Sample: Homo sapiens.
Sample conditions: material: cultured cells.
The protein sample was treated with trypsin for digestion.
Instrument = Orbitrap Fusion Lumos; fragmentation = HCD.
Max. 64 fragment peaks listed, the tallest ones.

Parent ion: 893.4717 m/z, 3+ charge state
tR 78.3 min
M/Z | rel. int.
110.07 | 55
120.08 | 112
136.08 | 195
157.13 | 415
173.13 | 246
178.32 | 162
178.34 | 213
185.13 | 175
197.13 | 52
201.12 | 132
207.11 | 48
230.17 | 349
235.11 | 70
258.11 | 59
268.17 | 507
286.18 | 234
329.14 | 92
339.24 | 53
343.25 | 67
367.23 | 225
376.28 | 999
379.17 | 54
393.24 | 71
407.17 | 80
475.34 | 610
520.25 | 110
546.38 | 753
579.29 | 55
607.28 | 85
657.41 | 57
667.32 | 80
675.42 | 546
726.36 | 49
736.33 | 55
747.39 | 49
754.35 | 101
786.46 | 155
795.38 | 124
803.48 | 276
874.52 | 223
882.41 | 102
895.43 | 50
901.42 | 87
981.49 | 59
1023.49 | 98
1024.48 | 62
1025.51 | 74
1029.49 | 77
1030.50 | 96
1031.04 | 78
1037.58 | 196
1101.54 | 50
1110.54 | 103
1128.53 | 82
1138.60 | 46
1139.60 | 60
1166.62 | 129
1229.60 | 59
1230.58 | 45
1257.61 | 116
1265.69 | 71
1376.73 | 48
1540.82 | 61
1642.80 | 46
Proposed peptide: AITVFSPDGHLFQVEYAQEAVK[+229.1629] - confident
Mods: a TMT 6/10/11-plex tag on K22
Error: -0.8 ppm
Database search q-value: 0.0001
Explained peaks: 376.28 y1; 546.38 y3; 475.34 y2; 675.42 y4; 268.17 b3-H2O; 157.13 a2; 230.17 whole tag; 803.48 y5; 173.13 int. TV-CO; 286.18 b3; 367.23 b4-H2O; 874.52 y6; 1037.58 y7; 136.08 imm Y; 185.13 b2; 786.46 y5-NH3; 201.12 int. TV; 1166.62 y8; 120.08 imm F; 520.25 int. PDGHL; 329.14 int. AQE; 407.17 int. PDGH; 667.32 int. PDGHLF; 1025.51 b10; 1265.69 y9; 393.24 y5-H2O^2; 235.11 int. FS; 1540.82 y11; 1139.60 b11 13C; 258.11 int. QE; 657.41 y4-H2O; 110.07 imm H; 1376.73 y10-NH3; 207.11 int. FS-CO; 1138.60 b11